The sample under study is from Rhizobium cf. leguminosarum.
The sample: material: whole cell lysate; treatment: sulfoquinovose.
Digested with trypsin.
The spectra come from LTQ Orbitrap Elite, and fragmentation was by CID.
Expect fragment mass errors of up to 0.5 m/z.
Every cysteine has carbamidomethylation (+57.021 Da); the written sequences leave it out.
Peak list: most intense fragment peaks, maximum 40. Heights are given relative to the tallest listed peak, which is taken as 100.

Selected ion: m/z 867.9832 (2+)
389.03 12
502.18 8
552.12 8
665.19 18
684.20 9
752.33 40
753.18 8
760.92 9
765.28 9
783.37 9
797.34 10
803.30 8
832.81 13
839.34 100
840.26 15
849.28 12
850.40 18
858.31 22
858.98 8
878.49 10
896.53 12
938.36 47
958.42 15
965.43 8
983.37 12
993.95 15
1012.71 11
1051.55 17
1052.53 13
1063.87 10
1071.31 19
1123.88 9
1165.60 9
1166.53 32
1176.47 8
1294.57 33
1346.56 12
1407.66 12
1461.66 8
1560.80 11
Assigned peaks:
m/z 389.03: y3 +DVR
m/z 502.18: y4 +I
m/z 665.19: y5 +Y
m/z 752.33: y6 +S
m/z 839.34: y7 +S
m/z 938.36: y8 +V
m/z 1051.55: y9 +L
m/z 1166.53: y10 +D
m/z 1294.57: y11 +Q
m/z 1407.66: y12 +I
m/z 760.92: y13^2 +L
m/z 684.20: b6
m/z 797.34: b7 +L
m/z 896.53: b8 +V
m/z 983.37: b9 +S
m/z 1346.56: b12 +SYI
m/z 1461.66: b13 +D
m/z 1560.80: b14 +V
m/z 552.12: b5-NH3
m/z 878.49: b8-H2O
m/z 965.43: b9-H2O
m/z 858.98: prec-H2O^2
m/z 753.18: y6 iso1
m/z 840.26: y7 iso1
Interpretation: LTLIQDLVSSYIDVR
Estimated probability: 99%
Other possibilities: none
Chemical formula: C78H131N19O25
Monoisotopic mass: 1733.9564 Da
Mass error: -2.6 ppm
Matched intensity: 70%
Neutral mass: 1733.952 Da